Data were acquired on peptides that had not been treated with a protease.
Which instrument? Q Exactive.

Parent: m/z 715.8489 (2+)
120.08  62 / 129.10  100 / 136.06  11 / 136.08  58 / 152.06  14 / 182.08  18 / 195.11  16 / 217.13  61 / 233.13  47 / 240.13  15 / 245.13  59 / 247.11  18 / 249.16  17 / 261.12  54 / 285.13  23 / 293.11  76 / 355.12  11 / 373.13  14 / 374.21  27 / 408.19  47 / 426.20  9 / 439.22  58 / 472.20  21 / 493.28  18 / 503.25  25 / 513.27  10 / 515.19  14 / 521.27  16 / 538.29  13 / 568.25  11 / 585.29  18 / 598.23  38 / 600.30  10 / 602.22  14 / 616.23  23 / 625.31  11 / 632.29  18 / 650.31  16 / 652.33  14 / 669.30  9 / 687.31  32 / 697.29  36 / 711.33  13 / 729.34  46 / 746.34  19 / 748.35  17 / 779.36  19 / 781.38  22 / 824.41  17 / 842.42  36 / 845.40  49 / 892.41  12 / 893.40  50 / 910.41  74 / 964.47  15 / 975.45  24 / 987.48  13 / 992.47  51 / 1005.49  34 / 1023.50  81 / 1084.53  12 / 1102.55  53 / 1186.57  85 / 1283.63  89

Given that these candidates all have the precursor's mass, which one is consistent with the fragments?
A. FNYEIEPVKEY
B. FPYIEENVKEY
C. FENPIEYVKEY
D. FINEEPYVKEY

B
Matched b and y ion counts: 8 for A, 17 for B, 7 for C and 7 for D.

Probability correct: 99%
Ion assignments:
mz,ion
182.08,y1
439.22,y3
538.29,y4
652.33,y5
781.38,y6
910.41,y7
1023.50,y8
1186.57,y9
1283.63,y10
245.13,b2
408.19,b3
521.27,b4
650.31,b5
779.36,b6
893.40,b7
992.47,b8
625.31,b10^2
293.11,y2-H2O
892.41,y7-H2O
1005.49,y8-H2O
503.25,y8-H2O^2
975.45,b8-NH3
1102.55,b9-H2O
217.13,a2
493.28,a4
964.47,a8
233.13,int(PY-CO)
261.12,int(PY)
355.12,int(EEN-H2O)
373.13,int(EEN)
374.21,int(PYI)
472.20,int(EENV)
632.29,int(PYIEE)
746.34,int(PYIEEN)
120.08,F immonium
136.08,Y immonium